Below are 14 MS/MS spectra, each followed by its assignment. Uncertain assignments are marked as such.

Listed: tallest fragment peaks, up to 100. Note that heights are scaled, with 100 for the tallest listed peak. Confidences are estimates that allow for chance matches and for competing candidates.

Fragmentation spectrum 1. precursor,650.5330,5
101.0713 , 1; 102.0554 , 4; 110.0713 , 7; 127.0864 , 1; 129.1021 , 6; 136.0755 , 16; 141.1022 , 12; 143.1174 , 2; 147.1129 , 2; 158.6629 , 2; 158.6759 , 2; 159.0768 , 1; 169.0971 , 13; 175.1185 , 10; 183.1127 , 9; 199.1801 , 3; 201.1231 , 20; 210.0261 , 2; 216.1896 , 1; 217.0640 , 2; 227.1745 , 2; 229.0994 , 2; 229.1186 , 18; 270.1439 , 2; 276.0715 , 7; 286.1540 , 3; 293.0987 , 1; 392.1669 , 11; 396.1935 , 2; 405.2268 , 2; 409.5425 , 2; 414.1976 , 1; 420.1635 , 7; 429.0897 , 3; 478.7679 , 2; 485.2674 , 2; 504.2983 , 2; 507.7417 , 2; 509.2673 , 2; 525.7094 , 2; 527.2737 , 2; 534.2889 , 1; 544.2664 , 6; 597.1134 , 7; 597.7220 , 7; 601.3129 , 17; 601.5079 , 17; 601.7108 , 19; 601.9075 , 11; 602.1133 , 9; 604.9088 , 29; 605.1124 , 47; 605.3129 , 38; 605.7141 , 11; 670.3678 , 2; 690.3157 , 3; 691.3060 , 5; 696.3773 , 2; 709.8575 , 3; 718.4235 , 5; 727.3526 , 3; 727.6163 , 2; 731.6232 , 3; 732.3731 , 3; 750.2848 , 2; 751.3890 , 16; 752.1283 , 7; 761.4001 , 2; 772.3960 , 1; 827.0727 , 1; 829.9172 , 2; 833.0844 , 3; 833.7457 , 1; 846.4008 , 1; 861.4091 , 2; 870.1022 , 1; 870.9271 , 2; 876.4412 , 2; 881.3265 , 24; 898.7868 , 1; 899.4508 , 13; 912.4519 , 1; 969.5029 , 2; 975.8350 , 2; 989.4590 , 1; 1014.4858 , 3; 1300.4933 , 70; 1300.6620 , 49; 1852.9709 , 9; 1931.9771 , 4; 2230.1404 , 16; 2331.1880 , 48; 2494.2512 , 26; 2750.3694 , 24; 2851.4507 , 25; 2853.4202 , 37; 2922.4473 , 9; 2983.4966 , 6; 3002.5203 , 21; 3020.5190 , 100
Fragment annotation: {"175.1185": "y1 +R", "405.2268": "y3 +MV", "504.2983": "y4 +V", "718.4235": "y6 +LT", "478.7679": "y8++ +HT", "696.3773": "y12++", "2230.1404": "y19", "2331.1880": "y20 +T", "2494.2512": "y21 +Y", "898.7868": "y23+++ +SL", "3020.5190": "y27", "604.9088": "y27^5", "229.1186": "b2 +LD", "1014.4858": "b19++", "534.2889": "y9-NH3++", "3002.5203": "y27-H2O", "201.1231": "a2", "270.1439": "PAT internal", "414.1976": "PATGS internal", "101.0713": "imm. Q", "102.0554": "imm. E", "110.0713": "imm. H", "136.0755": "imm. Y", "605.1124": "y27^5 isotope", "605.3129": "y27^5 2nd isotope"}
Peptide matches:
1. LDPATGSLYTSEKLDHEAVHQHTLTVMVR (confidence 0.90)
Chemical formula: C141H226N40O46S
Monoisotopic mass: 3247.6296 Da
Explained intensity: 43%
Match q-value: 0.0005

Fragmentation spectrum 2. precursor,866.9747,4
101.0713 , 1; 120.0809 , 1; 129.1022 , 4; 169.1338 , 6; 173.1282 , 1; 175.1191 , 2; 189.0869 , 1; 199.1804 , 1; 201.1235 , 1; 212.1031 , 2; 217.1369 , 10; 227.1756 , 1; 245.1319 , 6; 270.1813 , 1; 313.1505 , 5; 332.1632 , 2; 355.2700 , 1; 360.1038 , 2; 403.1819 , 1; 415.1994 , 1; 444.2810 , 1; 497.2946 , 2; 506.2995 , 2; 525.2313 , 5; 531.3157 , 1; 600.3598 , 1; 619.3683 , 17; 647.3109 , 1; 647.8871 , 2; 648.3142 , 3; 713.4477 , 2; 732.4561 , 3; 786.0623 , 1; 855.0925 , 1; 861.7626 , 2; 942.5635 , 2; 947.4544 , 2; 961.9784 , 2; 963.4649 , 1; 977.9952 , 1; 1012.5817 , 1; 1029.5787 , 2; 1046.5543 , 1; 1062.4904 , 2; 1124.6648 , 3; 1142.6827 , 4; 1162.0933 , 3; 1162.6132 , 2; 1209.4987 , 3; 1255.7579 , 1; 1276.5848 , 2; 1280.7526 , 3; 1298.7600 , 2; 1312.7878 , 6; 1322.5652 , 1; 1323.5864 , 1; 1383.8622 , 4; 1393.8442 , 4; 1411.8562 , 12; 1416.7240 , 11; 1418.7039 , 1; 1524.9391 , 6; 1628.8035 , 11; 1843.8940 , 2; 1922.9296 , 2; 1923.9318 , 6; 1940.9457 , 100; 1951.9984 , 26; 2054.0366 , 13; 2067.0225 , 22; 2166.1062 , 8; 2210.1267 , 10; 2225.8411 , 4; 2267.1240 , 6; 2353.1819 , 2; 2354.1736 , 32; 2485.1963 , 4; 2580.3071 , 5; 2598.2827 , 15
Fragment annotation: {"175.1191": "y1 +R", "619.3683": "y5", "732.4561": "y6 +L", "1416.7240": "y13", "1628.8035": "y15 +PD", "1843.8940": "y17 +NT", "1940.9457": "y18 +P", "2054.0366": "y19 +I", "2210.1267": "y21 +GV", "1162.0933": "y22++ +L", "227.1756": "b2 +LL", "355.2700": "b3 +K", "713.4477": "b7", "1029.5787": "b10 +QST", "1142.6827": "b11 +I", "1255.7579": "b12 +L", "1312.7878": "b13 +G", "1411.8562": "b14 +V", "1524.9391": "b15 +I", "1922.9296": "y18-H2O", "1923.9318": "y18-NH3", "961.9784": "y18-H2O++", "169.1338": "b3-H2O++", "1012.5817": "b10-NH3", "506.2995": "b10-H2O++", "1124.6648": "b11-H2O", "647.8871": "b13-H2O++", "1393.8442": "b14-H2O", "199.1804": "a2", "1383.8622": "a14", "173.1282": "SL-CO internal", "189.0869": "TS internal", "201.1235": "SL internal", "212.1031": "PN internal", "270.1813": "LGV internal", "313.1505": "PNT internal", "525.2313": "PNTPD internal", "101.0713": "imm. Q"}
Peptide matches:
1. LLKGTSLQSTILGVIPNTPDPASDAQDLPPLHR (confidence 0.99)
Chemical formula: C153H254N42O49
Monoisotopic mass: 3463.8675 Da
Explained intensity: 57%
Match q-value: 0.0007

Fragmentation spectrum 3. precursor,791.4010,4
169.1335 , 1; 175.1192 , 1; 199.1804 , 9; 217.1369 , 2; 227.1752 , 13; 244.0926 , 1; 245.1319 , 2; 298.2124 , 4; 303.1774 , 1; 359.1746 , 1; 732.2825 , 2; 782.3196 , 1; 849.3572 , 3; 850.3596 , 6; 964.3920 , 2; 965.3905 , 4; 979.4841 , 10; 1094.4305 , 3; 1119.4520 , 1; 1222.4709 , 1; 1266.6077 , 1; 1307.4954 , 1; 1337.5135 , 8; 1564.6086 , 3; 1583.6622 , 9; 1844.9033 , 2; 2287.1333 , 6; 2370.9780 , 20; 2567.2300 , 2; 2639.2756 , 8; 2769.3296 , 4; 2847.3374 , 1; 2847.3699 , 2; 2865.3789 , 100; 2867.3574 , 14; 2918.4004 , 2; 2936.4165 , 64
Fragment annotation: {"175.1192": "y1 +R", "2287.1333": "y19", "2639.2756": "y23", "2865.3789": "y25 +PE", "2936.4165": "y26 +A", "227.1752": "b2 +LL", "298.2124": "b3 +A", "2847.3699": "y25-H2O", "2918.4004": "y26-H2O", "199.1804": "a2", "244.0926": "EN internal"}
Peptide matches:
1. LLAPEAGSHPQQTQKLEEIKENAQDTMR (confidence 0.60)
2. none of these (confidence 0.40)

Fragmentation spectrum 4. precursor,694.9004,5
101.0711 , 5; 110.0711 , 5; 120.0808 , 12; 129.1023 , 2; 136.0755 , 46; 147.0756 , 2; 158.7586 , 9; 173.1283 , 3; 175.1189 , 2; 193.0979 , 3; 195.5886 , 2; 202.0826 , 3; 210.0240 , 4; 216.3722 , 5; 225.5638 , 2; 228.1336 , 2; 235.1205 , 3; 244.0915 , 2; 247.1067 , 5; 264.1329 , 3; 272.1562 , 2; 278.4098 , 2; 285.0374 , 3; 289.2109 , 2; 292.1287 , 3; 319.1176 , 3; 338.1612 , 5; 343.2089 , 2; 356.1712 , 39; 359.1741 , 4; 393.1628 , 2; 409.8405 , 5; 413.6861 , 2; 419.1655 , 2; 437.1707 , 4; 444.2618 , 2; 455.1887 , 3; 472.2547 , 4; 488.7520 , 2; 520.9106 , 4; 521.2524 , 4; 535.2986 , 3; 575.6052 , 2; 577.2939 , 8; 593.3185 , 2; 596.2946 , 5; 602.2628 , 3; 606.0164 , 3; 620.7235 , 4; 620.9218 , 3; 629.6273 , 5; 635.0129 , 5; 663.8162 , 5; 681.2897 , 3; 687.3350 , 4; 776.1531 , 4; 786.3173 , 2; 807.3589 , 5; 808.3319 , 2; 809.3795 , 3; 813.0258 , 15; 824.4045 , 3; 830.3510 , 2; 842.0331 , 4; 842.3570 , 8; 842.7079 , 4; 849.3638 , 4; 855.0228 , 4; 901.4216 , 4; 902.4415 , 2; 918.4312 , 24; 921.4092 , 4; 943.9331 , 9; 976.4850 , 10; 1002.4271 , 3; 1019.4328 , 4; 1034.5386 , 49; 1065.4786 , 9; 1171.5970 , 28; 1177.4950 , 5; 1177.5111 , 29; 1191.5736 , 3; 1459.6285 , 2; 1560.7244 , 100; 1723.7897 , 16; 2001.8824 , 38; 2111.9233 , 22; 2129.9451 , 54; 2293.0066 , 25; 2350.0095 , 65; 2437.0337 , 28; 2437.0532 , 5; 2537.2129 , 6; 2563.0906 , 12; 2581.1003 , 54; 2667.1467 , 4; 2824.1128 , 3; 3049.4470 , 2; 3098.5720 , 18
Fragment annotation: {"175.1189": "y1 +R", "343.2089": "y3 +AP", "472.2547": "y4 +E", "901.4216": "y7 +HYE", "663.8162": "y11++", "1560.7244": "y13 +PH", "520.9106": "y13+++", "1723.7897": "y14 +Y", "943.9331": "y15++ +Y", "629.6273": "y15+++", "2001.8824": "y16 +D", "2129.9451": "y17 +Q", "1065.4786": "y17++", "2293.0066": "y18 +Y", "2350.0095": "y19 +G", "2437.0532": "y20 +S", "813.0258": "y20+++", "842.0331": "y21+++ +S", "2581.1003": "y22 +G", "292.1287": "b2 +QY", "455.1887": "b3 +Y", "602.2628": "b4 +F", "2111.9233": "y17-H2O", "2563.0906": "y22-H2O", "786.3173": "b6-NH3", "2437.0337": "b21-H2O", "101.0711": "a1", "264.1329": "a2", "202.0826": "NS internal", "235.1205": "PH internal", "244.0915": "QD internal", "110.0711": "imm. H", "120.0808": "imm. F", "136.0755": "imm. Y"}
Peptide matches:
1. QYYFNSSGSSGYQDYYPHGRPDHYEEAPR (confidence 0.99)
Chemical formula: C155H204N42O51
Monoisotopic mass: 3469.4661 Da
Explained intensity: 59%
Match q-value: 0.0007

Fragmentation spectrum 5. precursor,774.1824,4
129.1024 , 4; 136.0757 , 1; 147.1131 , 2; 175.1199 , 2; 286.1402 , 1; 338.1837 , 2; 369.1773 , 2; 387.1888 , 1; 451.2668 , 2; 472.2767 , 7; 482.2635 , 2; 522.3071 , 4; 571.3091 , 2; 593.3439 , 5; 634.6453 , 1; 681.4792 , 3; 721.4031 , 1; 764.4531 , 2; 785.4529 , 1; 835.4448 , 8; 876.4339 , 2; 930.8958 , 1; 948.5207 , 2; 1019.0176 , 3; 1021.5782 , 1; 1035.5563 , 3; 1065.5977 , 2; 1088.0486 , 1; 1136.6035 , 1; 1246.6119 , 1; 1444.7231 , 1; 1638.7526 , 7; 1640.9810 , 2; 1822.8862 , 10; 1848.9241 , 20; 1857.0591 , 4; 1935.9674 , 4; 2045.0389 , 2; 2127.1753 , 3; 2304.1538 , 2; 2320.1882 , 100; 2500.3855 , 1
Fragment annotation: {"175.1199": "y1 +R", "338.1837": "y2 +Y", "451.2668": "y3 +L", "522.3071": "y4 +A", "593.3439": "y5 +A", "721.4031": "y6 +Q", "835.4448": "y7 +N", "948.5207": "y8 +L", "1035.5563": "y9 +S", "1136.6035": "y10 +T", "681.4792": "b7", "764.4531": "b15++", "1640.9810": "b16 +L", "1857.0591": "b18 +TD", "1021.5782": "b20-NH3++", "136.0757": "imm. Y"}
Peptide matches:
1. VKVAVAIPNRPPDAVLTDTTSLNQAALYR (confidence 0.99)
Chemical formula: C137H229N39O42
Monoisotopic mass: 3092.6982 Da
Explained intensity: 19%
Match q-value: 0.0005

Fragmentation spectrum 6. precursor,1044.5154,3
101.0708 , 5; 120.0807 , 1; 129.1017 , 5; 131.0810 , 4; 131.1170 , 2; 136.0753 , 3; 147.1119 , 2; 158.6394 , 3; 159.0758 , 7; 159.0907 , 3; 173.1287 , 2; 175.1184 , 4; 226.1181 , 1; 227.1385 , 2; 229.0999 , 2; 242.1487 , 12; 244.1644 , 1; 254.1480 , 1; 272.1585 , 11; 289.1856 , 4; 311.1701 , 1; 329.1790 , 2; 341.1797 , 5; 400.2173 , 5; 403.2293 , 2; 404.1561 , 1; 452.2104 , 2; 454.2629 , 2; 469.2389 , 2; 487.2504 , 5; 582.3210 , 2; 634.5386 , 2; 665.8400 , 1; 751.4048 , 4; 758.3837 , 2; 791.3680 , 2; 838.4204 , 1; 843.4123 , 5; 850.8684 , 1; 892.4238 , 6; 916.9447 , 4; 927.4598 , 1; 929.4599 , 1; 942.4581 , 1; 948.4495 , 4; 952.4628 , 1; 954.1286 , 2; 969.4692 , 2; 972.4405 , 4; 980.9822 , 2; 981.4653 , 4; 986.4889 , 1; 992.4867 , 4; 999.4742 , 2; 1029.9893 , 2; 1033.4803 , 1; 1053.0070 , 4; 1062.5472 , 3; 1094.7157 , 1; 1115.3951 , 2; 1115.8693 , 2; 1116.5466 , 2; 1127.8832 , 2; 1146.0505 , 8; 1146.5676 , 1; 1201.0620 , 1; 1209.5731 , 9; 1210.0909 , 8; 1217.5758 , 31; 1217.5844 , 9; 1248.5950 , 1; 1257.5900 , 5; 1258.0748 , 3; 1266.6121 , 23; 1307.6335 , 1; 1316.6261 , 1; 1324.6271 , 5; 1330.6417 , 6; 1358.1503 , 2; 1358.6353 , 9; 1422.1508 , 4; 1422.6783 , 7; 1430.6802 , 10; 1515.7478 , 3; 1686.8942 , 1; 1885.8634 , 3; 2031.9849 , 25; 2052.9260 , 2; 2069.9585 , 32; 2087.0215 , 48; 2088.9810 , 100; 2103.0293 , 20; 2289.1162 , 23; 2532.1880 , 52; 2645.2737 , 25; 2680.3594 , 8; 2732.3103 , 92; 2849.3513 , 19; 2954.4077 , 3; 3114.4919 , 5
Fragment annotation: no assignments
Peptide matches: unknown

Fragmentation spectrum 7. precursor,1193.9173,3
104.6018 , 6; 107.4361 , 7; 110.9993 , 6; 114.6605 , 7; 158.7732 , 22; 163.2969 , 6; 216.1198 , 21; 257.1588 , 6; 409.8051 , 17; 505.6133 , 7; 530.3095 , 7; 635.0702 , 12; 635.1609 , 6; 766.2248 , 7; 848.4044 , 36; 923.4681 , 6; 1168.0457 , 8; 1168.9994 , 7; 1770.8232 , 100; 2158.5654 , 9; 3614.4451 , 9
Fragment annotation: no assignments
Peptide matches: unidentified

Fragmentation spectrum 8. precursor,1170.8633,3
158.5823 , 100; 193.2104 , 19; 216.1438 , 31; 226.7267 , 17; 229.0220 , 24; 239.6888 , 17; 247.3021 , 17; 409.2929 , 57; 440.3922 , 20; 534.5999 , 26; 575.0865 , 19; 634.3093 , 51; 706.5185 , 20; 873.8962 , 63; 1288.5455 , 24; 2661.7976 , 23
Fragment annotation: no assignments
Peptide matches: unknown

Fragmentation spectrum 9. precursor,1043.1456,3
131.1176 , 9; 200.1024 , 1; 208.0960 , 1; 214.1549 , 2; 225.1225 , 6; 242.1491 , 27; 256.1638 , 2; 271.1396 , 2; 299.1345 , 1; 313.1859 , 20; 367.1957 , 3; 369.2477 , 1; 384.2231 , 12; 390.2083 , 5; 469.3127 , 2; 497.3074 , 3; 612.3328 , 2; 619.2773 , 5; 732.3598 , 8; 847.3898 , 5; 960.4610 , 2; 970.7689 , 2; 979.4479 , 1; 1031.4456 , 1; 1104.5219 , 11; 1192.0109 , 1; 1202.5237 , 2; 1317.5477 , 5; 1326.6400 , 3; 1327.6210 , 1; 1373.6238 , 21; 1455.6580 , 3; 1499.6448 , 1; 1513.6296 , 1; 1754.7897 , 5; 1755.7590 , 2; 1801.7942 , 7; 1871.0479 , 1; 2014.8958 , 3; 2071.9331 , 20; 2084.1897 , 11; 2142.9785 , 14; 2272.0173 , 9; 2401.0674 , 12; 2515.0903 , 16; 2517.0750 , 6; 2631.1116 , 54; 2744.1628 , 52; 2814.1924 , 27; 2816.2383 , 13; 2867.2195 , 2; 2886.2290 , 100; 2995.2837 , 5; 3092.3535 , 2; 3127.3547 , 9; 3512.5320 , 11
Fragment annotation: no assignments
Peptide matches: no reliable match

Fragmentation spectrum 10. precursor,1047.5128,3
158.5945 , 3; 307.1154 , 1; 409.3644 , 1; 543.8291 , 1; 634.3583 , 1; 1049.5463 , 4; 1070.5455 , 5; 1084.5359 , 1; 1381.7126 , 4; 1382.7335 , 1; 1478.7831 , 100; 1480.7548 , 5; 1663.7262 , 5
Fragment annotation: no assignments
Peptide matches: not identified

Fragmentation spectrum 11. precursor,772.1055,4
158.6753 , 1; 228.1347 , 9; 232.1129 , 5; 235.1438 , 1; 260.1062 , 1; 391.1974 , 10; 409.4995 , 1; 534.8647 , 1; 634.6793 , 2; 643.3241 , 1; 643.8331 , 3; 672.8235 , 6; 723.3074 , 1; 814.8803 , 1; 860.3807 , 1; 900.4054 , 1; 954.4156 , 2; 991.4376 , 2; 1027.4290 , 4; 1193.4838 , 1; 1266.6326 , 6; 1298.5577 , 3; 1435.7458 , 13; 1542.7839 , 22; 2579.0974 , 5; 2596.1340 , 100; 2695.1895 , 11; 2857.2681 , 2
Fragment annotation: no assignments
Peptide matches: none found

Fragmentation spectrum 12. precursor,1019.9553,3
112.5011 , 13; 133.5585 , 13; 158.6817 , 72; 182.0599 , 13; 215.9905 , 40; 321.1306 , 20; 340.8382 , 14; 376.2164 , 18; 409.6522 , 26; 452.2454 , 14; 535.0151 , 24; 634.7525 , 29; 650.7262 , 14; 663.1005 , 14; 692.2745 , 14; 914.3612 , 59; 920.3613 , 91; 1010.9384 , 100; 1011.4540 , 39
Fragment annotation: no assignments
Peptide matches: none found

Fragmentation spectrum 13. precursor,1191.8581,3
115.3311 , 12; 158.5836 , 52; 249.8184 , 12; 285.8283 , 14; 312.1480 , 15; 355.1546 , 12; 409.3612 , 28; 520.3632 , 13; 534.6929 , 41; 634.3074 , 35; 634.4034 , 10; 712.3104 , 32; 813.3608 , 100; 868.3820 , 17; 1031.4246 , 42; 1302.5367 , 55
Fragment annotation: {"1031.4246": "b11"}
Peptide matches:
1. ESSQADAAEAAREDHEDAEDLETKPTVDSEAEK (confidence 0.60)
2. none of these (confidence 0.40)

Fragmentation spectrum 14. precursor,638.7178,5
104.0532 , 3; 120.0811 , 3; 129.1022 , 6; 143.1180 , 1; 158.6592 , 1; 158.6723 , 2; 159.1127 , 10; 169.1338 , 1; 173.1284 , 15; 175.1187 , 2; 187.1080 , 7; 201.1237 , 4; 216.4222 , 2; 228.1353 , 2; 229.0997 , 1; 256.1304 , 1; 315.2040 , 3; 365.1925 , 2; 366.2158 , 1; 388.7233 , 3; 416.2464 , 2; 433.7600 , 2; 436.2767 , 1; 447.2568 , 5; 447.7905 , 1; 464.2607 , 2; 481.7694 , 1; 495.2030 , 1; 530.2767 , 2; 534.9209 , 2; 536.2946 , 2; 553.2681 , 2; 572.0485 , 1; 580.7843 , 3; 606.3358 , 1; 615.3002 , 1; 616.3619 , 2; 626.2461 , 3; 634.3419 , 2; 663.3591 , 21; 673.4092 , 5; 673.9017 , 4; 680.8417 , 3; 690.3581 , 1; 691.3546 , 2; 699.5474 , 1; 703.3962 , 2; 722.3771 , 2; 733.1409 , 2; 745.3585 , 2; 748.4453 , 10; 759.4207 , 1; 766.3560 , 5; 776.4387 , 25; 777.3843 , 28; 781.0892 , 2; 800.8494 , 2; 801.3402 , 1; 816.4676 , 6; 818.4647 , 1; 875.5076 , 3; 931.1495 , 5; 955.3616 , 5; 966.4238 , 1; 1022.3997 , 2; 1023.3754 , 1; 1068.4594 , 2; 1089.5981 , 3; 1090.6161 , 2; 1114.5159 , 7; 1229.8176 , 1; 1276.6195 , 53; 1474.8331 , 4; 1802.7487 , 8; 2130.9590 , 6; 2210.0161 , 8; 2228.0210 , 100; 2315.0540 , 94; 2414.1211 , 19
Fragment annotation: {"159.1127": "y4+++", "201.1237": "b2 +VT", "2228.0210": "b18", "1114.5159": "b18++", "2315.0540": "b19 +S", "129.1022": "y1-H2O", "2210.0161": "b18-H2O", "173.1284": "a2", "530.2767": "KTYH internal", "104.0532": "imm. M"}
Peptide matches:
1. VTNELYTVMKTYHM(ox)YHAESISAESKLK (confidence 0.30)
2. VTNELYTVM(ox)KTYHMYHAESISAESKLK (confidence 0.25)
3. none of these (confidence 0.45)

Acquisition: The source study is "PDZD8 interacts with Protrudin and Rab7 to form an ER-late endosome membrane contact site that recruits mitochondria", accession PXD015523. Species: Homo sapiens. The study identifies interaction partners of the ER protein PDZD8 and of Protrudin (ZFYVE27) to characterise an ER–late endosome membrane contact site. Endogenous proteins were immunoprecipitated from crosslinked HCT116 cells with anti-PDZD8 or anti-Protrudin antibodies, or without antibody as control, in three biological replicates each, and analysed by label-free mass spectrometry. DSP-crosslinked HCT116 lysates; antibody pull-down on protein G magnetic beads, on-column trypsin digestion, C18 StageTips; 50 cm PepMap column, 140 min gradient, Q Exactive Plus, data-dependent top-10 HCD; MaxQuant/Andromeda peak lists. The digest was prepared with trypsin. Measured on Q Exactive Plus. These are deconvoluted peaks, so an ion of higher charge, the precursor included, can appear at its 1+ m/z.